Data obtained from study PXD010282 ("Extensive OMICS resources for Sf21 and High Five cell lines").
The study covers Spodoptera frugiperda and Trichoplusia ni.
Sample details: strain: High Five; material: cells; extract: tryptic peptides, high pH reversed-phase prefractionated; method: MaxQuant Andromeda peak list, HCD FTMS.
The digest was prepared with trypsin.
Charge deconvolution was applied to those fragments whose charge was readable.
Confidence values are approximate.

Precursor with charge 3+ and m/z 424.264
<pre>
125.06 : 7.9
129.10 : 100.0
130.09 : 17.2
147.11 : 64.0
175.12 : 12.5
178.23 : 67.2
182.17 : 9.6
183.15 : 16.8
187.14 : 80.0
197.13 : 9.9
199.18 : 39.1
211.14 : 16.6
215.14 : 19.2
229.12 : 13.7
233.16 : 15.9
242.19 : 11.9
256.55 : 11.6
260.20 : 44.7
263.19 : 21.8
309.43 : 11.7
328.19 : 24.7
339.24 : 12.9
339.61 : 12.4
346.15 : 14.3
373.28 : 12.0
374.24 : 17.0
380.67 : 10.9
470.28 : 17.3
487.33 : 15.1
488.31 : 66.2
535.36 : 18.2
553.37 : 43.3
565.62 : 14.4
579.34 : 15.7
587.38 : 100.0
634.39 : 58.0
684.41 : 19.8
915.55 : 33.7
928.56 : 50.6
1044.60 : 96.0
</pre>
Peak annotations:
147.11 y1
260.20 y2
373.28 y3
187.14 y3^2
488.31 y4
587.38 y5
928.56 y8
215.14 b2
553.37 b5
684.41 b6
129.10 y1-H2O
130.09 y1-NH3
242.19 y2-H2O
197.13 b2-H2O
535.36 b5-H2O
183.15 PL-CO internal
211.14 PL internal
229.12 DL internal
328.19 VDL internal
339.24 LKP internal
346.15 MVD internal
470.28 KPLM internal
Possible sequences:
  TLKPLMVDLIK (near certain, 99%)
Modified residues: none
Calculated monoisotopic mass: 1269.7730 Da
Matched intensity: 62%
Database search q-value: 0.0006
Taxon: Trichoplusia ni